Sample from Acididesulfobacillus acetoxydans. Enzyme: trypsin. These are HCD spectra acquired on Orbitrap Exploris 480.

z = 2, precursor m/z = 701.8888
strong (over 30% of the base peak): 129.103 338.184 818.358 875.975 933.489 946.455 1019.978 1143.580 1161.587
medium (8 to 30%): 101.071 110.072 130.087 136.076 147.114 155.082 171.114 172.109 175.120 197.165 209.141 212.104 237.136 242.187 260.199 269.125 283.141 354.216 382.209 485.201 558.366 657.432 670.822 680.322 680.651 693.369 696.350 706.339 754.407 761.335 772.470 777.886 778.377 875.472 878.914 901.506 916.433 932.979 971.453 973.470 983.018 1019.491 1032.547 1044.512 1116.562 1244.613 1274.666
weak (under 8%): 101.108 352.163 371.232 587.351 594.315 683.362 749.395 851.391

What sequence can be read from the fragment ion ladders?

The neutral mass calculated from the precursor m/z 701.8888 and charge 2+ is 1401.763 Da.

We read the y series from the C-terminus, starting from water plus a proton (19.018):
y1 147.114: +128.096 = K
y2 260.199: +113.085 = L/I
y ion 558.366: +298.167 = a stretch of undetermined residues
y ion 657.432: +99.066 = V
y ion 772.470: +115.038 = D
y ion 901.506: +129.036 = E
y ion 1032.547: +131.041 = M
y ion 1161.587: +129.040 = E
y ion 1274.666: +113.079 = L/I
MH+ - last y ion: 128.10 = K

b ions read from the N-terminal end; the starting point is a proton (1.007):
b2 242.187: +241.180 = a mass that would fit K + L/I
b3 371.232: +129.045 = E
b ion 973.470: +602.238 = a stretch of undetermined residues
b ion 1044.512: +71.042 = A
b ion 1143.580: +99.068 = V
Difference between MH+ less water and the last b ion: 241.18 = a mass that would fit K + L/I

b 973.470 plus y 558.366 differs from the neutral mass plus two protons by 128.06 = a mass that would fit Q, or A + G

Reading, N- to C-terminus: KLEMEDV<128.06>AVLK (unresolved stretches are given as masses). Read L as L or I.

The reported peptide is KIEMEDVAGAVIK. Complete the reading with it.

128.06: AG, 128.059 by calculation
Whole peptide: calculated 1401.754 Da, measured 1401.763.

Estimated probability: 99%
Identified fragments: 101.108 a1, 129.103 y1-H2O, 130.087 y1-NH3, 147.114 y1, 242.187 b2, 260.199 y2, 371.232 b3, 558.366 y6, 657.432 y7, 693.369 p-NH3++, 772.470 y8, 901.506 y9, 973.470 b9, 1032.547 y10, 1044.512 b10, 1143.580 b11, 1161.587 y11, 1274.666 y12
Another precursor seems to contribute: GGPGLGSIQPGQSDYFQAVKGGGHGDYR, charge 4, m/z 702.10; its peaks: 175.120 y1, 212.104 b3, 269.125 b4, 338.184 y2, 382.209 b5, 761.335 y7, 818.358 y8, 946.455 y9, 1116.562 y11